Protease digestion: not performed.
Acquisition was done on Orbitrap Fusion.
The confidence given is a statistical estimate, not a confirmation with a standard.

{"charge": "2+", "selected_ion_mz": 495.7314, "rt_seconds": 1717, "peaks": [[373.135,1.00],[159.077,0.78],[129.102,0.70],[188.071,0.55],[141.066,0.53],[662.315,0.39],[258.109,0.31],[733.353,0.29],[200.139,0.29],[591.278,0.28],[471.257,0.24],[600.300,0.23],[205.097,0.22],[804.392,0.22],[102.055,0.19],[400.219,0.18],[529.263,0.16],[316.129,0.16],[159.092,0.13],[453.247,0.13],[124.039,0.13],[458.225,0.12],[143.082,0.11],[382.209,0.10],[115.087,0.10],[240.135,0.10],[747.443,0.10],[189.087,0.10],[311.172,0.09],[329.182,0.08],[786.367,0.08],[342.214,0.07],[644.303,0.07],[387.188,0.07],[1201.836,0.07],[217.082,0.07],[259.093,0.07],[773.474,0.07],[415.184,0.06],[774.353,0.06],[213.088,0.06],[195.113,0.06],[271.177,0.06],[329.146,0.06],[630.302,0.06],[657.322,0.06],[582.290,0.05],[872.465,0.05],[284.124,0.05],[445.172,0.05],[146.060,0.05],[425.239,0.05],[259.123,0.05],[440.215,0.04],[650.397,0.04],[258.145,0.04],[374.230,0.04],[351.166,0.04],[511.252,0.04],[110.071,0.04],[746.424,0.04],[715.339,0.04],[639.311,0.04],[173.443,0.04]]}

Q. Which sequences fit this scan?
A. GEAAAKEEW (near certain, 99%)

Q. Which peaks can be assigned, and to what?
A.
- y1+, 205.10
- y4+, 591.28
- y5+, 662.32
- y6+, 733.35
- y7+, 804.39
- b3+, 258.11
- b4+, 329.15
- b7+, 657.32
- b8+, 786.37
- y2-H2O+, 316.13
- y3-H2O+, 445.17
- y5-H2O+, 644.30
- y6-H2O+, 715.34
- b6-NH3+, 511.25
- b7-H2O+, 639.31
- a2+, 159.08
- int AAK, 271.18
- int AKE-H2O, 311.17
- int AKE, 329.18
- int AAAK, 342.21
- int KEE, 387.19
- int AAKE, 400.22
- int AKEE, 458.23
- immonium E, 102.06
- immonium W, 159.09

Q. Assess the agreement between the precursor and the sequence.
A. The calculated value is m/z 495.7300, and the resulting error is +2.8 ppm.